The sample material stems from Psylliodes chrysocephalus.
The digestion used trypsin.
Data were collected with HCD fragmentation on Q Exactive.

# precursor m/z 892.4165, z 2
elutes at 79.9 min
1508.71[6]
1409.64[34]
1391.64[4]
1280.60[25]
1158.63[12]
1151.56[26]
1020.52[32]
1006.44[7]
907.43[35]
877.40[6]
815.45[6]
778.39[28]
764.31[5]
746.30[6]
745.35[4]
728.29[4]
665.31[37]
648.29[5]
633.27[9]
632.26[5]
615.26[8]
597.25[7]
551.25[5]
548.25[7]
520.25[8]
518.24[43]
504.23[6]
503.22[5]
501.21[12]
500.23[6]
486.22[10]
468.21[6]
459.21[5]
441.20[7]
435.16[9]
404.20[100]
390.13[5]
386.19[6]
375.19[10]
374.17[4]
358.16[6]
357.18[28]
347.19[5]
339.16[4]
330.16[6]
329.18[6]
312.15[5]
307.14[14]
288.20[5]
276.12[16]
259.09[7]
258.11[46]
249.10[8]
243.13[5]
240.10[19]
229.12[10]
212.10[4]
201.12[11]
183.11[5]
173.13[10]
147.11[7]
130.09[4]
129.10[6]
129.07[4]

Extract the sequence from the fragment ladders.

Precursor at m/z 892.4165 and 2+, hence neutral mass 1782.818 Da.

From a start of water plus a proton (19.018), the y ions read from the C-terminal end:
y1 147.11: +128.09 = K
y2 307.14: +160.03 = C(+57.02)
y3 404.20: +97.06 = P
y4 518.24: +114.04 = N
y5 665.31: +147.07 = F
y6 778.39: +113.08 = L/I
y7 907.43: +129.04 = E
y8 1020.52: +113.09 = L/I
y9 1151.56: +131.04 = M
y10 1280.60: +129.04 = E
y11 1409.64: +129.04 = E
y12 1508.71: +99.07 = V
From the last y ion to the whole peptide (MH+): 275.12 = a mass that would fit F + Q, or K + M(+15.99)

Here is the b series, read from the N-terminus and starting from a proton (1.007):
b ion 276.12: +275.11 = a mass that would fit F + Q, or K + M(+15.99), or M(+15.99) + Q
b ion 375.19: +99.07 = V
b ion 504.23: +129.04 = E
b ion 633.27: +129.04 = E
b ion 764.31: +131.04 = M
b ion 877.40: +113.09 = L/I
b ion 1006.44: +129.04 = E

Together the steps give <275.11>VEEMLELFNPC(cam)K, with each open stretch written as its mass. Read L as L or I.

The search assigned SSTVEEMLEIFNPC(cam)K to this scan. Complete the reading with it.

- SST: calculated 275.112, observed 275.11
Whole peptide: calculated 1782.817 Da, measured 1782.818.

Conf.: high, 99%
Assigned peaks: y1-H2O+ = 129.10, y1-NH3+ = 130.09, y1+ = 147.11, internal TV-CO = 173.13, internal TV-H2O = 183.11, internal TV = 201.12, internal NP = 212.10, internal VE = 229.12, internal LE = 243.13, b3-H2O+ = 258.11, b3+ = 276.12, y2+ = 307.14, internal TVE-H2O = 312.15, internal TVE = 330.16, a4+ = 347.19, b4-H2O+ = 357.18, internal VEE = 358.16, internal EML = 374.17, b4+ = 375.19, y3-H2O+ = 386.19, internal EEM = 390.13, y3+ = 404.20, internal TVEE = 459.21, b5-H2O+ = 486.22, y4-NH3+ = 501.21, internal EEML = 503.22, b5+ = 504.23, y4+ = 518.24, b6+ = 633.27, y5+ = 665.31, b7-H2O+ = 746.30, b7+ = 764.31, y6+ = 778.39, b8+ = 877.40, y7+ = 907.43, b9+ = 1006.44, y8+ = 1020.52, y9+ = 1151.56, y10+ = 1280.60, y11-H2O+ = 1391.64, y11+ = 1409.64, y12+ = 1508.71